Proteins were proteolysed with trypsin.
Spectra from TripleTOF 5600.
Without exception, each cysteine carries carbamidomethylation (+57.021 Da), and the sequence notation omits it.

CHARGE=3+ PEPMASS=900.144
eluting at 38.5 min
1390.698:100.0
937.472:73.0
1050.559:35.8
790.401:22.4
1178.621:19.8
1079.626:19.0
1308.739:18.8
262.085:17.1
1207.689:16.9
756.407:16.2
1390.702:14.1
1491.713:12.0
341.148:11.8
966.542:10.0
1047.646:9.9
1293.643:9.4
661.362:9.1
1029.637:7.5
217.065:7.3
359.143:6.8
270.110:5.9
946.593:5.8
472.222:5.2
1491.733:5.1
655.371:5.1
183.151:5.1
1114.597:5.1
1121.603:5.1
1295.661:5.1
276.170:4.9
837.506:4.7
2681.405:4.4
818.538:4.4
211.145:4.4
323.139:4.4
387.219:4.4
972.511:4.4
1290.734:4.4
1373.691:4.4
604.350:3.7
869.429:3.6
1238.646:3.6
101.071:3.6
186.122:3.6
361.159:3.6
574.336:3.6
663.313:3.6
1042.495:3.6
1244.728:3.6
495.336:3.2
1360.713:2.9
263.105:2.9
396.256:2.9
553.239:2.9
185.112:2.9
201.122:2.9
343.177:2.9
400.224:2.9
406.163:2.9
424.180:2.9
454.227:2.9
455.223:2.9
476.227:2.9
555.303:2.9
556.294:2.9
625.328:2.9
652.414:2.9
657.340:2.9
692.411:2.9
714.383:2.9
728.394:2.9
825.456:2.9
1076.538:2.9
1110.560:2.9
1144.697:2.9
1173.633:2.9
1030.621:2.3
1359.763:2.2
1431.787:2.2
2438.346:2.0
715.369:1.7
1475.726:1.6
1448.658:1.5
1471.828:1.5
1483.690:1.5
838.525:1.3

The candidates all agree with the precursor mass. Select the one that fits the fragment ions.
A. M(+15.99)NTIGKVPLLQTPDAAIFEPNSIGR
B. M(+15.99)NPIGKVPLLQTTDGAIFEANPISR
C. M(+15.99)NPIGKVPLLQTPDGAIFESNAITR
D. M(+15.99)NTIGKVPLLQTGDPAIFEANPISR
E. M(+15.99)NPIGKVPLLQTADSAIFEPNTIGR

Choice C (M(+15.99)NPIGKVPLLQTPDGAIFESNAITR). Matches among the b and y ions: 1 for A, 12 for B, 21 for C, 1 for D and 12 for E.

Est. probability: 0.99
Peak identities: 1390.698 y13, 937.472 y8, 1050.559 y9, 790.401 y7, 1178.621 y11, 1079.626 b10, 1308.739 b12, 262.085 b2, 1207.689 b11, 756.407 b7, 341.148 internal-PDGA, 966.542 b9, 1293.643 y12, 661.362 y6, 359.143 b3, 270.110 internal-PDG, 472.222 b4, 1491.733 y14, 183.151 internal-PI-CO, 1121.603 y10, 276.170 y2, 211.145 internal-PI, 1290.734 b12-H2O, 1373.691 y13-NH3, 604.350 b11²⁺, 101.071 immonium Q, 186.122 y3-H2O²⁺, 574.336 y5, 454.227 internal-PDGAI, 657.340 b6, 692.411 b7-CH4SO